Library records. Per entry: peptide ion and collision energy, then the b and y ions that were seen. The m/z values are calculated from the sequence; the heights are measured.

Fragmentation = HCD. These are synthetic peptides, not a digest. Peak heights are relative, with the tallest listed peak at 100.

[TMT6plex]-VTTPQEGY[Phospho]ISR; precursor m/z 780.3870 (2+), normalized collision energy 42
175.119  75.0 [y1]
262.151  32.0 [y2]
329.239  100.0 [b1]
375.235  11.0 [y3]
430.286  72.0 [b2]
515.224  2.0 [y8^2+]
531.334  86.0 [b3]
618.265  4.0 [y4]
675.286  46.0 [y5]
756.445  20.0 [b5]
804.329  8.0 [y6]
885.488  13.0 [b6]
942.509  16.0 [b7]
1029.440  45.0 [y8]
1130.488  5.0 [y9]
1185.539  6.0 [b8]
1231.535  16.0 [y10]
1385.655  7.0 [b10]

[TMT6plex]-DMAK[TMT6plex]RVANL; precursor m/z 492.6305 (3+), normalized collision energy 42
132.102  14.8 [y1]
246.145  11.5 [y2]
317.182  1.6 [y3]
345.197  88.5 [b1]
416.250  3.3 [y4]
452.770  100.0 [b4^2+]
465.308  4.9 [y6^2+]
476.238  54.1 [b2]
530.820  3.3 [b5^2+]
547.275  14.8 [b3]
566.347  49.2 [y8^2+]
572.352  45.9 [y5]
615.873  8.2 [b7^2+]

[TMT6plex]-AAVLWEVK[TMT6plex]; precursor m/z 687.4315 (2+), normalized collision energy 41
301.207  53.0 [b1]
372.244  100.0 [b2]
376.276  44.0 [y1]
471.313  88.0 [b3]
475.344  33.0 [y2]
584.397  56.0 [b4]
604.387  22.0 [y3]
770.476  14.0 [b5]
790.466  22.0 [y4]
899.519  19.0 [b6]
903.550  13.0 [y5]
998.587  3.0 [b7]
1002.619  4.0 [y6]
1073.656  3.0 [y7]